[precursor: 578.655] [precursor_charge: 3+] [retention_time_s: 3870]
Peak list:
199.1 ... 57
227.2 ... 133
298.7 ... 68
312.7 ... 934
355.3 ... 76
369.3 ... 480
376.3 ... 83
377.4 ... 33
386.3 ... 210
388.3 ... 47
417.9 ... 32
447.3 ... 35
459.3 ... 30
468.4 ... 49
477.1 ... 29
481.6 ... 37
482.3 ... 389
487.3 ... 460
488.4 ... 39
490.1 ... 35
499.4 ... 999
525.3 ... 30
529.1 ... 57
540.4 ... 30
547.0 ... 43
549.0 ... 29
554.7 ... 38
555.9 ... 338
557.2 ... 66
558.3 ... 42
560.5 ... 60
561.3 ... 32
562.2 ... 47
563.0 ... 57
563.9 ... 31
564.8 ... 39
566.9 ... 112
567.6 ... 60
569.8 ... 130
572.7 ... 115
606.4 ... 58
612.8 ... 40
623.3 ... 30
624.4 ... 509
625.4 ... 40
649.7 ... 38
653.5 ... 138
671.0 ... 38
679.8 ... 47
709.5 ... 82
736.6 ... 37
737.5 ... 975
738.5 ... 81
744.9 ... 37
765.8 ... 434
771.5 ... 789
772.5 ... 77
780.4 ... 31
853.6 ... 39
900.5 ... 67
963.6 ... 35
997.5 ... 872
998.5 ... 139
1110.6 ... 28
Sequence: [+229.1629]-TGVHLPEPNLNSAR
Confidence: high, 99%
Monoisotopic mass: 1732.9423 Da; Share of listed intensity explained: 77%; Bond coverage: 10 of 13; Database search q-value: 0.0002; From protein: Zinc finger protein 106 (ZNF106, Q9H2Y7); Residues: 742-755; Neutral mass: 1732.943 Da; Order taken from the database: T1-G2, P8-N9, N11-S12
Fragment assignments: 312.7: b4++, 369.3: b5++, 386.3: y7++, 388.3: b2+, 417.9: b6++, 447.3: y4+, 482.3: b7++, 487.3: b3+, 488.4: b3+ isotope, 499.4: y9++, 555.9: y10++, 560.5: y5+, 572.7: p-H2O+++, 606.4: b4-H2O+, 624.4: b4+ or y11++, 709.5: a5+, 737.5: b5+, 738.5: b5+ isotope, 744.9: b12++, 771.5: y7+, 772.5: y7+ isotope, 780.4: b13++, 900.5: y8+, 963.6: b7+, 997.5: y9+, 998.5: y9+ isotope, 1110.6: y10+

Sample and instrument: The sample under study is from Homo sapiens. Experimental condition: run type: fraction series; strain: Jurkat; material: cells; health: T-cell acute lymphoblastic leukemia cell line; time: 4 hours; tmt channels: vehicle (DMSO) x3, ALV1 1 µM, ALV2 1 µM; fraction: 24. Peptides were produced with trypsin as the protease. These are CID spectra acquired on Orbitrap Fusion Lumos. MS2 resolution: low (0.5 m/z tolerance).